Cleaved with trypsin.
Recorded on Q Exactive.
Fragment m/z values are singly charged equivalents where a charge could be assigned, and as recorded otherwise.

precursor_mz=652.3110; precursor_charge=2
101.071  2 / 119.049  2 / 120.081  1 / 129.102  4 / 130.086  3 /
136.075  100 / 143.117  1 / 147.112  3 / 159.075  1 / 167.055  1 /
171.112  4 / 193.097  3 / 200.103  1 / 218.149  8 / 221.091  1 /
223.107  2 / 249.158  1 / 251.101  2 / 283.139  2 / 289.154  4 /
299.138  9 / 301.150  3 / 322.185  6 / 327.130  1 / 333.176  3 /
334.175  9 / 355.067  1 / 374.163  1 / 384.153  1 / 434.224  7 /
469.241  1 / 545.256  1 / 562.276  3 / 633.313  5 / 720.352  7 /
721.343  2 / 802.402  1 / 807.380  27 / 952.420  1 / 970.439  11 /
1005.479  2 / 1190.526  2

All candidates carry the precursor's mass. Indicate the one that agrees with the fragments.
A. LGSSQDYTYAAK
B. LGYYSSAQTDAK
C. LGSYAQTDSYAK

LGYYSSAQTDAK (B). For the b and y ions, the match counts are 4 for A, 12 for B and 5 for C.

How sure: near certain, 99%
Explained peaks:
mz,ion
101.07,imm(Q)
129.10,y_1-H2O
130.09,y_1-NH3
136.08,imm(Y)
143.12,a_2
147.11,y_1
159.08,int. SA
171.11,b_2
193.10,int. GY-CO
200.10,int. AQ
218.15,y_2
221.09,int. GY
223.11,int. YS-CO
251.10,int. YS
283.14,int. AQT-H2O
299.14,int. YY-CO
301.15,int. AQT
327.13,int. YY
333.18,y_3
334.18,b_3
374.16,int. SSAQ
384.15,int. GYY
434.22,y_4
545.26,y_5-NH3
562.28,y_5
633.31,y_6
720.35,y_7
807.38,y_8
952.42,y_9-H2O
970.44,y_9
1190.53,y_11